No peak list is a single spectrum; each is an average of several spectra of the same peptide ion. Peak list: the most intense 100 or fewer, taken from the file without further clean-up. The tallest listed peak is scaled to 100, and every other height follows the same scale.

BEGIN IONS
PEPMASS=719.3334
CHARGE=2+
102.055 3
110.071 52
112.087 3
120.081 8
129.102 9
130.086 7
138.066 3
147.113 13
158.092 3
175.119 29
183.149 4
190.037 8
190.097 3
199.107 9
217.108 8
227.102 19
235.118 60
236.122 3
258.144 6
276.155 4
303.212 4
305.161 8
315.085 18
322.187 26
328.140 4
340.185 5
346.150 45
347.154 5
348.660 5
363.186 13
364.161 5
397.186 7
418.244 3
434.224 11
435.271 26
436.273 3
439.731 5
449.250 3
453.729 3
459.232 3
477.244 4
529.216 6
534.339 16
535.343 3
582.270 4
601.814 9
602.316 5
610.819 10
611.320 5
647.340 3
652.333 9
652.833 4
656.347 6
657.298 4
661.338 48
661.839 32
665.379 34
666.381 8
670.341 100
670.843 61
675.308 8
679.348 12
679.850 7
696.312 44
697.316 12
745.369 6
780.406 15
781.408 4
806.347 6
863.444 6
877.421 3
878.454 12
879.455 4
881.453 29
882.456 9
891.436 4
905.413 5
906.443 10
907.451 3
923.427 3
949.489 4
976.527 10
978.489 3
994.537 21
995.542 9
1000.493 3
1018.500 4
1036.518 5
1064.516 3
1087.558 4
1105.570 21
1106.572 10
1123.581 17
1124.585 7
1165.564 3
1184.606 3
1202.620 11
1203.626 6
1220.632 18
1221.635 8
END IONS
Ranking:
- H[+79.9663]PELTDMVIFR (99%)
Calculated monoisotopic mass: 1436.6523 Da
Backbone bonds with an ion: 10 of 10
Order taken from the database: none
Identified fragments: 670.341 is p-H3PO4++, 670.843 is p-H3PO4++ isotope, 110.071 is H immonium, 665.379 is y5, 881.453 is y7, 175.119 is y1, 435.271 is y3, 322.187 is y2, 1105.570 is y9-H2O, 994.537 is y8, 227.102 is int PE, 315.085 is b2, 1220.632 is y10, 1123.581 is y9, 534.339 is y4, 780.406 is y6, 1202.620 is y10-H2O, 976.527 is y8-H2O, 610.819 is y10++, 1106.572 is y9-H2O isotope, 199.107 is int PE-CO, 882.456 is y7 isotope, 601.814 is y10-H2O++, 995.542 is y8 isotope, 120.081 is F immonium, 666.381 is y5 isotope, 1221.635 is y10 isotope, 305.161 is y2-NH3, 190.037 is a1, 1124.585 is y9 isotope, 1203.626 is y10-H2O isotope, 863.444 is y7-H2O, 340.185 is int PEL, 611.320 is y10++ isotope, 602.316 is y10-H2O++ isotope, 781.408 is y6 isotope, 418.244 is y3-NH3, 112.087 is R-NH3 immonium, 436.273 is y3 isotope, 459.232 is int DMVI, 535.343 is y4 isotope, 158.092 is y1-NH3, 102.055 is E immonium

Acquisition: organism=Escherichia coli. Note that fragmentation was by HCD.